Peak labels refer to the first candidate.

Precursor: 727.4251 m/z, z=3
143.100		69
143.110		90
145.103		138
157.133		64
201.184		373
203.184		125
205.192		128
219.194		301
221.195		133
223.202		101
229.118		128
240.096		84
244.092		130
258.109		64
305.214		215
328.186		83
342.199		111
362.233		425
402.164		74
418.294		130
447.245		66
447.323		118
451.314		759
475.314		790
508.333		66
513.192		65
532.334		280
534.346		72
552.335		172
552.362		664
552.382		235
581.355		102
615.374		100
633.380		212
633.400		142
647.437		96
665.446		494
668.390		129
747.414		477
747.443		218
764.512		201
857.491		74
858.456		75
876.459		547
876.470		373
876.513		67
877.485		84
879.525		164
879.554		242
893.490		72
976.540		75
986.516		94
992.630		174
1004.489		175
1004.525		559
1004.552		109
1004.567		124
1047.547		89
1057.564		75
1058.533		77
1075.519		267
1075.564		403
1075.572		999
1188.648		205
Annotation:
451.314 → y(1) +K[iTRAQ8plex]
552.362 → y(2) +T
665.446 → y(3) +L
764.512 → y(4) +V
879.554 → y(5) +D
992.630 → y(6) +I
362.233 → b(1) +[iTRAQ8plex]-G
475.314 → b(2) +I
532.334 → b(3) +G
633.380 → b(4) +T
747.414 → b(5) +N
876.470 → b(6) +E
1004.525 → b(7) +Q
1075.572 → b(8) +A
1188.648 → b(9) +I
534.346 → y(2)-H2O
647.437 → y(3)-H2O
615.374 → b(4)-H2O
858.456 → b(6)-H2O
986.516 → b(7)-H2O
1057.564 → b(8)-H2O
1058.533 → b(8)-NH3
447.323 → a(2)
229.118 → int ID
240.096 → int EQ-H2O
244.092 → int NE
258.109 → int EQ
328.186 → int IDV
342.199 → int IID
Proposed peptide: [iTRAQ8plex]-GIGTNEQAIIDVLTK[iTRAQ8plex] - 99%
Modifications: an iTRAQ 8-plex tag on the N-terminus and an iTRAQ 8-plex tag on K15
Molecular formula: C82[13C]14H166N24[15N]2O30
Share of listed intensity explained: 60%
Bonds covered: 14 of 14
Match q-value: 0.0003
From protein: Annexin (LOC101087010, A0ABI7WPZ0)
Position in protein: 36-50
Taxon: Felis catus
Observed mass: 2179.253 Da
Order not fixed by the main ion series: none

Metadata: Species of origin: Felis catus. Sample details: time: 7 days post-infection. The digest was prepared with trypsin. What were the spectra measured on? TripleTOF 5600.